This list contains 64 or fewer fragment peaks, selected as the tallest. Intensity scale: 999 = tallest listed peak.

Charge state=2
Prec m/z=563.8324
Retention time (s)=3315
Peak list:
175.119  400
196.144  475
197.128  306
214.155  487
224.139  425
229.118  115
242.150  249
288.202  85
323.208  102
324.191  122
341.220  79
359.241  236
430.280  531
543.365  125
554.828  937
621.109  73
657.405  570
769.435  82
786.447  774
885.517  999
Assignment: QLVENLAALR 0.99
PTMs: none
Calculated monoisotopic mass: 1125.6506 Da
Precursor mass error: -0.3 ppm
Matched intensity: 87%
Bond coverage: 8 of 9
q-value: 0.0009
Residues whose order the peaks leave open: Q1-L2
Identified fragments: y8 885.517 | precursor-H2O^2 554.828 | y7 786.447 | y6 657.405 | y4 430.280 | a2 214.155 | b2-H2O 224.139 | y1 175.119 | b2 242.150 | y3 359.241 | y5 543.365 | b3-NH3 324.191 | internal-VE 229.118 | b3-H2O 323.208 | y2 288.202 | b3 341.220

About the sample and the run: Recorded for this sample: organism: Medusavirus; material: purified virus particles; extract: whole virion proteins, tryptic digest; genome: AP018495. Peptides were produced with trypsin as the protease. MS instrument: Q Exactive Plus.